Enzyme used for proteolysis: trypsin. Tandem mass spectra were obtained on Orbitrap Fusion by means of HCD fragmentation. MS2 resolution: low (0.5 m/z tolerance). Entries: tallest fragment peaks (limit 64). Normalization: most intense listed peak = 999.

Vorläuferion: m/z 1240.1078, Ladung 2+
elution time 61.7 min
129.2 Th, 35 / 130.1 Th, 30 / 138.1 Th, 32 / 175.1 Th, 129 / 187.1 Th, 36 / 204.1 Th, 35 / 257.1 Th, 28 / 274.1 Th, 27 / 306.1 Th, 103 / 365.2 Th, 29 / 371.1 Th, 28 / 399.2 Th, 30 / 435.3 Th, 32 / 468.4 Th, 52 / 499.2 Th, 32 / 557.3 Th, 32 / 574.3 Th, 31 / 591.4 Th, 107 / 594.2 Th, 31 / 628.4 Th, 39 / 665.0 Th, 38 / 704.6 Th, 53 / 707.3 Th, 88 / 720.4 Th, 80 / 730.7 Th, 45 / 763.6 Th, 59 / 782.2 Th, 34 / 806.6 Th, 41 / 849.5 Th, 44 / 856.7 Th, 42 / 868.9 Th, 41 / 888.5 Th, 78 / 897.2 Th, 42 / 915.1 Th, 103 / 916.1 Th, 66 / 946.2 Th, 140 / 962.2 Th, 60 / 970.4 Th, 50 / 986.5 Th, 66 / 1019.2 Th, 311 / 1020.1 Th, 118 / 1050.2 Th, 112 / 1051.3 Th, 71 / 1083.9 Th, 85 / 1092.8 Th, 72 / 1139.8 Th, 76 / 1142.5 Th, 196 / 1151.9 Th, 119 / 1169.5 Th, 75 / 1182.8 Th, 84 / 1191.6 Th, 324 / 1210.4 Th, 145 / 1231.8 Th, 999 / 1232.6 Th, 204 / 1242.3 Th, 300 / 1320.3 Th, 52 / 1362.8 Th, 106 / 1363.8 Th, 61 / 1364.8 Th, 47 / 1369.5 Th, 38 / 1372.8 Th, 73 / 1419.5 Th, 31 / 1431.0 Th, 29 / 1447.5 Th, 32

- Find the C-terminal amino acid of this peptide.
  R (arginine).

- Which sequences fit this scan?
  VTLENFYSNLIAQHEEREMR
How sure: 0.99
Competing matches: -

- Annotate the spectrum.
  175.1 y1 | 306.1 y2 | 435.3 y3 | 557.3 b5 | 574.3 y4-NH3 | 591.4 y4 | 704.6 b6 | 720.4 y5 | 763.6 y12 2+ | 888.5 y14 2+ | 962.2 y15 2+ | 986.5 y7 | 1019.2 y16 2+ | 1083.9 y17 2+

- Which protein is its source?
  Serine/threonine-protein kinase 38 (Stk38, Q91VJ4), residues 25 to 44.

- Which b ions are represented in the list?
  b5 and b6.

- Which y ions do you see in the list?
  y1, y2, y3, y4, y5, y7, y12, y14, y15, y16 and y17.

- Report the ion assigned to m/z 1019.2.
  Assignment for m/z 1019.2: y16 2+, i.e. the last 16 residues (NFYSNLIAQHEEREMR), charge 2+.